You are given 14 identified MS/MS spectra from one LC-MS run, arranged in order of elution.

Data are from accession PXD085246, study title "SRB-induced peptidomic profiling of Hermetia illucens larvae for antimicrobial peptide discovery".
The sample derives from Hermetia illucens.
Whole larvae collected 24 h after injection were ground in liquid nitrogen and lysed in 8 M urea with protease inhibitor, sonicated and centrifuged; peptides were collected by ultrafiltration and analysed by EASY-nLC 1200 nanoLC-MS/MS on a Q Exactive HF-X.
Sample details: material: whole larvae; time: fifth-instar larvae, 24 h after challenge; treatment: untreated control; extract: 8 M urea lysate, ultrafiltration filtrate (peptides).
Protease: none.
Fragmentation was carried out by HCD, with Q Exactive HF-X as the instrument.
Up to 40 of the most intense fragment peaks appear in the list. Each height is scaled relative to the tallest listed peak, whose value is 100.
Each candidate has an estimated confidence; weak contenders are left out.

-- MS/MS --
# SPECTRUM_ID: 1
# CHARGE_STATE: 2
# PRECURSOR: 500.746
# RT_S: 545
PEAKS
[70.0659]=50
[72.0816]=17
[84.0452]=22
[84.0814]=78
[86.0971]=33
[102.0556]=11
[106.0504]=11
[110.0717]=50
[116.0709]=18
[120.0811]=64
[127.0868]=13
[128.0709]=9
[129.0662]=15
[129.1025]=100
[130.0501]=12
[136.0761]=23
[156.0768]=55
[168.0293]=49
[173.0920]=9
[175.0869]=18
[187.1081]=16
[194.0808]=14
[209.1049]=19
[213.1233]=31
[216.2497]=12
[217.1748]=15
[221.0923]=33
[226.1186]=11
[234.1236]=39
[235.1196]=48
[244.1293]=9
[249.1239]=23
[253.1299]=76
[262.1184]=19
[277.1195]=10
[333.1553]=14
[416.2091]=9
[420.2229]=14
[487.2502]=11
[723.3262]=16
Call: NFATAKDPH
Confidence: high, 90%
Cleavages seen: 4 of 8
Taxon: Hermetia illucens
Ion assignments: 70.07 [P immonium] | 84.08 [K-17 immonium] | 110.07 [H immonium] | 120.08 [F immonium] | 156.08 [y_1] | 226.12 [internal ATA-18] | 234.12 [a_2] | 235.12 [y_2-18] | 244.13 [internal ATA] | 253.13 [y_2] | 262.12 [b_2] | 333.16 [b_3]

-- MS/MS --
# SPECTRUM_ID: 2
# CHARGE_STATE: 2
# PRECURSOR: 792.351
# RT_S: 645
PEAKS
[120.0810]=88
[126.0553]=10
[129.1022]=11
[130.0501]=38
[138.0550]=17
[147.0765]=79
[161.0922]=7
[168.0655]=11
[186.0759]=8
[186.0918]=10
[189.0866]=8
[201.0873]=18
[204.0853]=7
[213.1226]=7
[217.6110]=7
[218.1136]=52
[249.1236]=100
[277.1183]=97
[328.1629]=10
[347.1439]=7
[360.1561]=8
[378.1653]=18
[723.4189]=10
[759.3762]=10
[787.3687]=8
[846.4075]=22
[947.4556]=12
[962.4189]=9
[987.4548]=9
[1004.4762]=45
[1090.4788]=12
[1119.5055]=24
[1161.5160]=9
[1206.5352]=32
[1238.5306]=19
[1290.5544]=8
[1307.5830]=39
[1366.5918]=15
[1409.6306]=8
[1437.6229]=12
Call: FETSDGTSRQEQAQ
Confidence: very high, 99%
Cleavages seen: 10 of 13
Ion assignments: 120.08 [F immonium] | 130.05 [y_1-17] | 147.08 [y_1] | 161.09 [internal TS-28] | 189.09 [internal TS] | 201.09 [y_2-17] | 218.11 [y_2] | 249.12 [a_2] | 277.12 [b_2] | 328.16 [y_3-18] | 360.16 [b_3-18] | 378.17 [b_3] | 759.38 [y_6] | 846.41 [y_7] | 947.46 [y_8] | 987.45 [y_9-17] | 1004.48 [y_9] | 1119.51 [y_10] | 1206.54 [y_11] | 1238.53 [b_11] | 1290.55 [y_12-17] | 1307.58 [y_12] | 1366.59 [b_12] | 1409.63 [a_13] | 1437.62 [b_13]

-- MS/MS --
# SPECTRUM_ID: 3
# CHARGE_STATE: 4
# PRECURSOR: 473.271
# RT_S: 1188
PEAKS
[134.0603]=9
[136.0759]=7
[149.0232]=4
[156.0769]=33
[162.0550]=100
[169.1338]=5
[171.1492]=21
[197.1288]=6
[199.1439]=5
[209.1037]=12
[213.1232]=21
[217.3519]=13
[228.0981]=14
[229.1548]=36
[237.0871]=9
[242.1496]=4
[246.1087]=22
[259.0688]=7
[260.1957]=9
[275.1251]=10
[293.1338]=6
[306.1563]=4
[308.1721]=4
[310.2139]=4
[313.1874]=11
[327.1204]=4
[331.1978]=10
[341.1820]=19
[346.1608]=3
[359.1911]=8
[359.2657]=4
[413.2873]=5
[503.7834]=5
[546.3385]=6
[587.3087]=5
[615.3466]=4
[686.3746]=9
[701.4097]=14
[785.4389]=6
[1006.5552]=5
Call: VVAHHAAVVPAHPVLVHH
Confidence: high, 90%
Cleavages seen: 8 of 17
Ion assignments: 156.08 [y_1] | 171.15 [a_2] | 199.14 [b_2] | 242.15 [internal AAV] | 275.13 [y_2-18] | 293.13 [y_2] | 306.16 [internal PAH] | 308.17 [b_6^2] | 310.21 [internal PVL] | 346.16 [internal AHH] | 503.78 [y_9^2] | 546.34 [internal PVLVH] | 686.37 [b_7] | 701.41 [y_6] | 785.44 [b_8] | 1006.56 [y_9]

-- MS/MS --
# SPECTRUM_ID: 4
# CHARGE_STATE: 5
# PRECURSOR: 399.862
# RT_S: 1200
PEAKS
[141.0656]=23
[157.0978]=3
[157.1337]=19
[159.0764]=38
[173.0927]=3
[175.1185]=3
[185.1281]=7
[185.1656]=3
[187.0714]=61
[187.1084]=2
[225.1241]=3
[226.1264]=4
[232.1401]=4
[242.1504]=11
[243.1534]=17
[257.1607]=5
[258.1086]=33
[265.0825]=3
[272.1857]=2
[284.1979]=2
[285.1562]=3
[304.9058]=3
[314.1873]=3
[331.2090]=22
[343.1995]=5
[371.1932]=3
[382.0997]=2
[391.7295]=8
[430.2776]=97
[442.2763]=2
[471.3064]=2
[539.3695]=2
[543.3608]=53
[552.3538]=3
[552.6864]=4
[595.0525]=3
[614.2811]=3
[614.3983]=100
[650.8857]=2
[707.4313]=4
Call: IVKLKLDKDRKKILER
Confidence: high, 90%
Cleavages seen: 5 of 15
Taxon: Hermetia illucens
Ion assignments: 175.12 [y_1] | 185.17 [a_2] | 552.35 [y_13^3] | 552.69 [y_13^3 13C] | 595.05 [y_14^3] | 650.89 [y_10^2] | 707.43 [y_11^2]

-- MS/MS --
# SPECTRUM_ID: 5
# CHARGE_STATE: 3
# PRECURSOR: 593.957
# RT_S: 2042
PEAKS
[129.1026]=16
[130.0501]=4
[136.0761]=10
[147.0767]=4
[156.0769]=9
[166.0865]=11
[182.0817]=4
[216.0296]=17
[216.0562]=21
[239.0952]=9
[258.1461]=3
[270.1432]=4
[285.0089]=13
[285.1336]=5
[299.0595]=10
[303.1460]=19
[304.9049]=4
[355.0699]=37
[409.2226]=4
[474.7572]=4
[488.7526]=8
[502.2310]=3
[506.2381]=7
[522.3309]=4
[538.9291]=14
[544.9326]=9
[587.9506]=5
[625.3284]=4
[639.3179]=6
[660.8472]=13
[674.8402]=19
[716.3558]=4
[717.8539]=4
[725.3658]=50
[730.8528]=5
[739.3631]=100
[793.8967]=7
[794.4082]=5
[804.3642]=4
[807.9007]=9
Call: FSRDTVNRPGFAEHF
Confidence: high, 90%
Cleavages seen: 7 of 14
Taxon: Hermetia illucens
Ion assignments: 166.09 [y_1] | 285.13 [y_2-18] | 303.15 [y_2] | 488.75 [b_8^2] | 502.23 [internal PGFAE] | 506.24 [b_4] | 544.93 [y_14^3] | 587.95 [precursor-18^3] | 639.32 [b_11^2] | 674.84 [b_12^2] | 730.85 [b_13-17^2] | 739.36 [b_13^2] | 804.36 [y_7] | 807.90 [b_14^2]

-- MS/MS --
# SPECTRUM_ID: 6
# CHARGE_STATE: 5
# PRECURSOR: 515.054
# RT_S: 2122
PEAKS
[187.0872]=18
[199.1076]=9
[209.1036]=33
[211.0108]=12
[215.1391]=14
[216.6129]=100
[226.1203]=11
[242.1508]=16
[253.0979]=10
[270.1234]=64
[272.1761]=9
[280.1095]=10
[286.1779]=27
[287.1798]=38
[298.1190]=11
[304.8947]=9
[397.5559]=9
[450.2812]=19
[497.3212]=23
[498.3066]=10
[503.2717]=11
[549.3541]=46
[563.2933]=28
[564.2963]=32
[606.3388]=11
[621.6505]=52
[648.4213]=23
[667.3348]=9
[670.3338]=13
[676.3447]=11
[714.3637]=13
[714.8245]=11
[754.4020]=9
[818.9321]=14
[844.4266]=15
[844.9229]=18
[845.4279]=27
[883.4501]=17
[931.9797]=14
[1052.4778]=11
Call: EWNAAHPEEERPANEYVVKRF
Confidence: high, 90%
Cleavages seen: 8 of 20
Taxon: Hermetia illucens
Ion assignments: 298.12 [b_2-18] | 450.28 [y_3] | 503.27 [y_12^3] | 549.35 [y_4] | 621.65 [y_15^3] | 648.42 [y_5] | 667.33 [y_16^3] | 714.82 [b_12-18^2] | 754.40 [y_12^2] | 818.93 [y_13^2] | 883.45 [y_14^2] | 931.98 [y_15^2] | 1052.48 [b_18-18^2]

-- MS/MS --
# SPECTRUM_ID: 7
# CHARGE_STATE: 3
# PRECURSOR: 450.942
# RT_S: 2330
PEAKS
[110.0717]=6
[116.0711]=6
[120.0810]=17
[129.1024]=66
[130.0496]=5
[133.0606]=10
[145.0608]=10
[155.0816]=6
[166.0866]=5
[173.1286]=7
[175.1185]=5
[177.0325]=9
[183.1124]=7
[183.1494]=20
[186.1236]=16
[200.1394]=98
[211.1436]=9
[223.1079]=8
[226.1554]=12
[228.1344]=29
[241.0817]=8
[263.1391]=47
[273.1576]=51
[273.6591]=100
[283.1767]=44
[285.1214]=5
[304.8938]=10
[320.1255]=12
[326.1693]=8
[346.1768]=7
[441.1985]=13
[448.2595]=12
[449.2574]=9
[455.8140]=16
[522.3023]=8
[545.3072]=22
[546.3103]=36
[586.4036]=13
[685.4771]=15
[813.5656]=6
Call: PLDDPKVAKVLR
Confidence: high, 90%
Cleavages seen: 7 of 11
Taxon: Hermetia illucens
Ion assignments: 175.12 [y_1] | 183.15 [a_2] | 211.14 [b_2] | 326.17 [b_3] | 441.20 [b_4] | 455.81 [y_8^2] | 586.40 [y_5] | 685.48 [y_6] | 813.57 [y_7]

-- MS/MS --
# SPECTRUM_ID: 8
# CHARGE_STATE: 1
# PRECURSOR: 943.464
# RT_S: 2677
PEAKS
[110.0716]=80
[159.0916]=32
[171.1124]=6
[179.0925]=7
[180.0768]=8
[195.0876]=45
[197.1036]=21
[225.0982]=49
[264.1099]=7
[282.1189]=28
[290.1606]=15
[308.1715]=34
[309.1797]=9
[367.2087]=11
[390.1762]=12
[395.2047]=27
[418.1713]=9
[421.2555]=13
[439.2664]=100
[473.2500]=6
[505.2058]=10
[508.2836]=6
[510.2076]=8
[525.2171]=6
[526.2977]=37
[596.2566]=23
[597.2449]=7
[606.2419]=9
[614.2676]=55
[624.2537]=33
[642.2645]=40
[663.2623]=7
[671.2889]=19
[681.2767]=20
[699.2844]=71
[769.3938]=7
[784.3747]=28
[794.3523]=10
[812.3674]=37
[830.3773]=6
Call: SSGWSHGLI
Confidence: very high, 99%
Cleavages seen: 6 of 8
Taxon: Hermetia illucens
Ion assignments: 110.07 [H immonium] | 159.09 [W immonium] | 171.11 [internal GL] | 195.09 [internal HG] | 197.10 [internal SH-28] | 225.10 [internal SH] | 264.11 [internal SHG-18] | 282.12 [internal SHG] | 308.17 [internal HGL] | 390.18 [a_4] | 395.20 [internal SHGL] | 418.17 [b_4] | 421.26 [y_4-18] | 439.27 [y_4] | 505.21 [b_5] | 508.28 [y_5-18] | 526.30 [y_5] | 614.27 [a_6] | 624.25 [b_6-18] | 642.26 [b_6] | 671.29 [a_7] | 681.28 [b_7-18] | 699.28 [b_7] | 769.39 [y_7] | 784.37 [a_8] | 794.35 [b_8-18] | 812.37 [b_8]

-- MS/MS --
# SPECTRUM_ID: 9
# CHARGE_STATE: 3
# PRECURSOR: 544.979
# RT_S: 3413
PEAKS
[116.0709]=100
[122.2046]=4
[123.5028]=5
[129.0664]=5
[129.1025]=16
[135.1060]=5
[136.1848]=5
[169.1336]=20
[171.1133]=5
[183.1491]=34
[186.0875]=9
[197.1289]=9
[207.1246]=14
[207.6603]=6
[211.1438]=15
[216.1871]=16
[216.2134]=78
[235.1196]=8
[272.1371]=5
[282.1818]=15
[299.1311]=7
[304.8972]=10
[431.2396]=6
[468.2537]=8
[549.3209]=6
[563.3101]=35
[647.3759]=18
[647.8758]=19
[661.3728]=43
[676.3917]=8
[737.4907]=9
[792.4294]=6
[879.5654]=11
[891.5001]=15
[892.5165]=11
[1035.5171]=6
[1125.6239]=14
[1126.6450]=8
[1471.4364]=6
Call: DRPVPVQVPHPVPVP
Confidence: very high, 99%
Cleavages seen: 7 of 14
Taxon: Hermetia illucens
Ion assignments: 116.07 [y_1] | 197.13 [y_2-18] | 272.14 [b_2] | 431.24 [internal VPHP] | 468.25 [b_4] | 563.31 [b_10^2] | 661.37 [b_12^2] | 792.43 [b_7] | 891.50 [b_8] | 1125.62 [b_10]

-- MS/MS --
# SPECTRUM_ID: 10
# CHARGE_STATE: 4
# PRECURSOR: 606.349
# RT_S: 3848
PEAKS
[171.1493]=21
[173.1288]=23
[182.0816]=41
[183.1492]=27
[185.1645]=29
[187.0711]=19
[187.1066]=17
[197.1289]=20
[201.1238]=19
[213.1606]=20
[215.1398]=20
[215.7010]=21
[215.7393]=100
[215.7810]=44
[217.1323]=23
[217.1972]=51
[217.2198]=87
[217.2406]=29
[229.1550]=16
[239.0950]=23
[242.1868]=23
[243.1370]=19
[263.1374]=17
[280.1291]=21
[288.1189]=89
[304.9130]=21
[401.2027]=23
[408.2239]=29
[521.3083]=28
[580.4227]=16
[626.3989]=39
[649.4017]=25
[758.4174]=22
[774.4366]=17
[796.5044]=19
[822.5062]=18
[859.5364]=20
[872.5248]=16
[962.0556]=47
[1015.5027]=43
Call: TGEIVSLKRIYESSPIKIKNF
Confidence: high, 90%
Cleavages seen: 8 of 20
Taxon: Hermetia illucens
Ion assignments: 280.13 [y_2] | 288.12 [b_3] | 401.20 [b_4] | 408.22 [y_3] | 521.31 [y_4] | 649.40 [y_5] | 859.54 [y_7] | 962.06 [y_16^2]

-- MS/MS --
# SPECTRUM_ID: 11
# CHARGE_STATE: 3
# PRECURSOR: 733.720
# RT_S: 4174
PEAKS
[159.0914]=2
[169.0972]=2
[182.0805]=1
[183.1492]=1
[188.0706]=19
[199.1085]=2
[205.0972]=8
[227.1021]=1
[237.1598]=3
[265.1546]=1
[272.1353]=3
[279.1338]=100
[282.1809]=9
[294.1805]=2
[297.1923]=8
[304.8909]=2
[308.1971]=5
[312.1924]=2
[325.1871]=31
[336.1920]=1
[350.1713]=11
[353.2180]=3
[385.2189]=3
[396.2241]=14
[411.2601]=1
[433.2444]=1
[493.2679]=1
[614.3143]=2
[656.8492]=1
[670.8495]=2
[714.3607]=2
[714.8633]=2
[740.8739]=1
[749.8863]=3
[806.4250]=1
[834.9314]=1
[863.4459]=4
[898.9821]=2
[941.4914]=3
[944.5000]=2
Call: PTLVAGHGLGGWGHSALGGVGLW
Confidence: high, 90%
Cleavages seen: 11 of 22
Taxon: Hermetia illucens
Ion assignments: 159.09 [W immonium] | 199.11 [b_2] | 205.10 [y_1] | 294.18 [b_3-18] | 312.19 [b_3] | 411.26 [b_4] | 670.85 [b_14^2] | 714.36 [b_15^2] | 714.86 [b_15^2 13C] | 740.87 [b_16-18^2] | 749.89 [b_16^2] | 806.43 [b_17^2] | 834.93 [b_18^2] | 863.45 [b_19^2] | 941.49 [b_21^2]

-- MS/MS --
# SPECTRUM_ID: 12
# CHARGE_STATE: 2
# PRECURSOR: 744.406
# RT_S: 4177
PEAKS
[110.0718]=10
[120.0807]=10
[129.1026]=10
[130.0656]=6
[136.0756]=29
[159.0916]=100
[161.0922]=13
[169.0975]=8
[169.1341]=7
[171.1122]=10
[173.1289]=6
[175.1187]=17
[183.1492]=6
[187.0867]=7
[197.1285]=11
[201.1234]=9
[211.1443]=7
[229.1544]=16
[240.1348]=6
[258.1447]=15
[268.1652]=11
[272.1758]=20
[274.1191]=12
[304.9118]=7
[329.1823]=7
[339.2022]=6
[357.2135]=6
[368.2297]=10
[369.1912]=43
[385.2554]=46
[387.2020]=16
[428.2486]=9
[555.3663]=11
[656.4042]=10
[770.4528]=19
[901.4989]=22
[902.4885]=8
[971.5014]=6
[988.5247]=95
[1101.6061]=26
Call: LSWISMNTGIPIR
Confidence: very high, 99%
Cleavages seen: 9 of 12
Taxon: Hermetia illucens
Ion assignments: 159.09 [W immonium] | 171.11 [internal GI] | 173.13 [a_2] | 175.12 [y_1] | 183.15 [internal IP-28] | 201.12 [b_2] | 211.14 [internal IP] | 268.17 [internal GIP] | 274.12 [internal SW] | 368.23 [y_3-17] | 369.19 [b_3-18] | 385.26 [y_3] | 387.20 [b_3] | 555.37 [y_5] | 656.40 [y_6] | 770.45 [y_7] | 901.50 [y_8] | 971.50 [y_9-17] | 988.52 [y_9] | 1101.61 [y_10]

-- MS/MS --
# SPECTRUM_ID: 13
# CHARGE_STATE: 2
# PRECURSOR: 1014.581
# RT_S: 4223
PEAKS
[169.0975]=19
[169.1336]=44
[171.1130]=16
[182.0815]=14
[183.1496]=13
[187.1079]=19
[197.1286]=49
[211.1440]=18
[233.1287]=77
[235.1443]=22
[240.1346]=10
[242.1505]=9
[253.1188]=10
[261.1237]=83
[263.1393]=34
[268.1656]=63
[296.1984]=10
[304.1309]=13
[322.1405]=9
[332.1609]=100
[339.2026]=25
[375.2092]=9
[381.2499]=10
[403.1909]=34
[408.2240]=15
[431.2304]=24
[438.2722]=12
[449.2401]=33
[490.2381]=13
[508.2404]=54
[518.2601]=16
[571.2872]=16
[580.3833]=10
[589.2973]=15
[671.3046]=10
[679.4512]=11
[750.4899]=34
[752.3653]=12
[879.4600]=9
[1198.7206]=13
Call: AVAPVAYSAPLVAKAVAPVAY
Confidence: high, 90%
Cleavages seen: 8 of 20
Ion assignments: 171.11 [b_2] | 182.08 [y_1] | 242.15 [b_3] | 253.12 [y_2] | 339.20 [b_4] | 431.23 [y_4-18] | 438.27 [b_5] | 449.24 [y_4] | 1198.72 [y_12]

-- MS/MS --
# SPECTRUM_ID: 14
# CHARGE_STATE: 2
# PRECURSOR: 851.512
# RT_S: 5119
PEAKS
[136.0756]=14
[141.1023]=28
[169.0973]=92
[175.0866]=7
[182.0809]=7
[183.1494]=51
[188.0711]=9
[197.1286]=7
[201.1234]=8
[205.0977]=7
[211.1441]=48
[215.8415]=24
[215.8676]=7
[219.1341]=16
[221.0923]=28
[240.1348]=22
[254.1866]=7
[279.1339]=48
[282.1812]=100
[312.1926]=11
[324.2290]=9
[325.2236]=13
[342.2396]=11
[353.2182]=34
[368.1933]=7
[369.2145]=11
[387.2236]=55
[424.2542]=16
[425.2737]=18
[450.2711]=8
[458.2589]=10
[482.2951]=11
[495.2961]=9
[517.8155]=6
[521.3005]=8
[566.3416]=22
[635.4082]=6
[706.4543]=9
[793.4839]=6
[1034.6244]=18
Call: TPILPLASIGAPIAPALS
Confidence: very high, 99%
Cleavages seen: 9 of 17
Ion assignments: 201.12 [y_2-18] | 219.13 [y_2] | 240.13 [internal APA] | 282.18 [internal PLA] | 312.19 [b_3] | 324.23 [internal PIL] | 353.22 [internal APIA] | 369.21 [y_4-18] | 387.22 [y_4] | 425.27 [b_4] | 450.27 [internal PIAPA] | 458.26 [y_5] | 482.30 [internal PLASI] | 635.41 [b_6] | 706.45 [b_7] | 793.48 [b_8] | 1034.62 [b_11]